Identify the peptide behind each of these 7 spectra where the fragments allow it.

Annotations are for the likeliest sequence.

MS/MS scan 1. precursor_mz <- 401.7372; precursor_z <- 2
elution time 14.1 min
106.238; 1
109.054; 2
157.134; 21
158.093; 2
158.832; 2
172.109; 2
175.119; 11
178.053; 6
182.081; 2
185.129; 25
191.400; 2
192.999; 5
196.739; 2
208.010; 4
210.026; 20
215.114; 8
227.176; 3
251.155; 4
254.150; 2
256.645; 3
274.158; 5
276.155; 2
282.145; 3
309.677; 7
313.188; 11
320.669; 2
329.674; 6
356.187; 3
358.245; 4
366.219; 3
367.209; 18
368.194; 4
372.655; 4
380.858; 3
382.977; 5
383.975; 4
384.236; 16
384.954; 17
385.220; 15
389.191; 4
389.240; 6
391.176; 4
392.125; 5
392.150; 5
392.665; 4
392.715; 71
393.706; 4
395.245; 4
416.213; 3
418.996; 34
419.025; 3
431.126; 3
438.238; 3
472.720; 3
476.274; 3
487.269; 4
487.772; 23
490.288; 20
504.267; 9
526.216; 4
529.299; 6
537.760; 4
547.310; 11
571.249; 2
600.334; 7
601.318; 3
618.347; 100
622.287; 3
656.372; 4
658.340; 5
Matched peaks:
mz,ion
276.16,y2
389.24,y3
490.29,y4
618.35,y5
309.68,y5^2+
366.22,y6^2+
185.13,b2
313.19,b3
600.33,y5-18
601.32,y5-17
157.13,a2
Top hit: AIQTLEK (confidence 85%)
Cleavages seen: 5 of 6

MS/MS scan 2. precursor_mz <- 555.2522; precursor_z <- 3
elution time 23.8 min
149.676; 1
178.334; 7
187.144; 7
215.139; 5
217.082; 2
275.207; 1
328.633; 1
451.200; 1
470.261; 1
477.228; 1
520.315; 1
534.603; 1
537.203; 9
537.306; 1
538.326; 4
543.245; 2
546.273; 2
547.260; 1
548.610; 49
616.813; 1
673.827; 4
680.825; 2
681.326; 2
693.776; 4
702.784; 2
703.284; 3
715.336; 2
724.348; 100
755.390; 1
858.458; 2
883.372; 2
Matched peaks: none
Top hit: no peptide assigned

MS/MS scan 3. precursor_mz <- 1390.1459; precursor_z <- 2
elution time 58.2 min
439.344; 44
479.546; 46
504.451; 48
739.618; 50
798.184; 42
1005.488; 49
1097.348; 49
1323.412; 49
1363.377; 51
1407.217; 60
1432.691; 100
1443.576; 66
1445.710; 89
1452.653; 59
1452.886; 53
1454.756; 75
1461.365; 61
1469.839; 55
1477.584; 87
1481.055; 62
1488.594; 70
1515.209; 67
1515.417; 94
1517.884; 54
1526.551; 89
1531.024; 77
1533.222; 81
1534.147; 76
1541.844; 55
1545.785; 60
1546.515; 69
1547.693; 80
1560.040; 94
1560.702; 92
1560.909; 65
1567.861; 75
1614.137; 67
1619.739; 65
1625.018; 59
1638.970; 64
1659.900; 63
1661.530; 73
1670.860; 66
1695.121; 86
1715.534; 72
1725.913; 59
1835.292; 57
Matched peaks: none
Top hit: no confident match

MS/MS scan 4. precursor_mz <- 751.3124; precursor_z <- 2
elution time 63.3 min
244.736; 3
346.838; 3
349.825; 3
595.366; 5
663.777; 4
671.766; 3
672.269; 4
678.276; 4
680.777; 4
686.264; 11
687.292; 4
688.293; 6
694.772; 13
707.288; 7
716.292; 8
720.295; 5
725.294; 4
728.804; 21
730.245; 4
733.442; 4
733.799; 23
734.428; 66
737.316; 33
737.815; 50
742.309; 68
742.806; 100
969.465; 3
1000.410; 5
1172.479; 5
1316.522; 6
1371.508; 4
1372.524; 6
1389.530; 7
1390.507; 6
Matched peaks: none
Top hit: no confident match

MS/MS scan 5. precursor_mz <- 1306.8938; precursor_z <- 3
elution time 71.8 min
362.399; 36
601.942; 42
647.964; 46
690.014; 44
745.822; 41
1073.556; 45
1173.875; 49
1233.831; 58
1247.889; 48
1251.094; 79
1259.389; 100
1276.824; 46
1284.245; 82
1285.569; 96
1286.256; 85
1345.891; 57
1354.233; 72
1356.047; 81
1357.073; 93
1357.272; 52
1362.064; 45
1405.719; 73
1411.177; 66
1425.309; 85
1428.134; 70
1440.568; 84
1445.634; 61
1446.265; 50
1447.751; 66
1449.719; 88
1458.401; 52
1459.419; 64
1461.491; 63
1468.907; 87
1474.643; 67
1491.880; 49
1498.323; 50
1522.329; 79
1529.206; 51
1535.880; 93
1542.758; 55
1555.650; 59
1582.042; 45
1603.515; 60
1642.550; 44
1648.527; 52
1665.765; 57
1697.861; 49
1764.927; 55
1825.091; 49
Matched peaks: none
Top hit: none found

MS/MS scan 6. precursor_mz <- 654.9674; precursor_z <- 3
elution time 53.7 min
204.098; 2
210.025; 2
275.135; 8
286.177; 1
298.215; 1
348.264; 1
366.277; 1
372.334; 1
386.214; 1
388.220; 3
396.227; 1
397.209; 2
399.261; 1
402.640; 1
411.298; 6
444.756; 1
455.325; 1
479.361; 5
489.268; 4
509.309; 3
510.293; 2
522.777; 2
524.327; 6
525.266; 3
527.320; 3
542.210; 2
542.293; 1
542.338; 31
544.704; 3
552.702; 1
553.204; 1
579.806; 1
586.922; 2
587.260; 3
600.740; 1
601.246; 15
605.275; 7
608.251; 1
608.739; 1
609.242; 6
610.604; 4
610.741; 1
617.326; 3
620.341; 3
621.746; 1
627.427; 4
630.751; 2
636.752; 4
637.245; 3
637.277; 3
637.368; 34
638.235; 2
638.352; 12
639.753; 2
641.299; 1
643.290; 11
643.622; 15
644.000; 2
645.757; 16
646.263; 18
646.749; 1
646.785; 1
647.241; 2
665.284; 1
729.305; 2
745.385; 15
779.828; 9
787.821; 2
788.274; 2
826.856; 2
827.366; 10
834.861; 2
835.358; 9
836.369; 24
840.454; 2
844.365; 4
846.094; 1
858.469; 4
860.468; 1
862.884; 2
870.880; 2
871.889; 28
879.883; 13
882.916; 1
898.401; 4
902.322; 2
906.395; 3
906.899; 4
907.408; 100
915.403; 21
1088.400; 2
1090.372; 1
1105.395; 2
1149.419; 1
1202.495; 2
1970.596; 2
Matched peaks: none
Top hit: not identified

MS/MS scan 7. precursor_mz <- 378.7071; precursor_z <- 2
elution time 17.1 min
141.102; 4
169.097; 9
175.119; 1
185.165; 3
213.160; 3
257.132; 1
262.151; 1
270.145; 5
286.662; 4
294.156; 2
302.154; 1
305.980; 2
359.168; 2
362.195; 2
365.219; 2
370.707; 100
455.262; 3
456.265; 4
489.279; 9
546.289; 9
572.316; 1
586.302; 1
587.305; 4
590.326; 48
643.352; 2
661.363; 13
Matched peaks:
mz,ion
455.26,y4
586.30,y5
302.15,b3
Top hit: GLMPNPK (confidence 35%)

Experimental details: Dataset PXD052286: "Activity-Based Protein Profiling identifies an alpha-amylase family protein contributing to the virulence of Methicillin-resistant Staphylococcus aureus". Material from Staphylococcus aureus was analysed. Recorded for this sample: strain: USA300 JE2; material: cells; medium: tryptic soy agar with 100 mM MgCl2; time: 24 h growth; extract: streptavidin enrichment of probe-labelled proteins. The digesting enzyme was trypsin. Spectra were recorded on LTQ Orbitrap using CID fragmentation.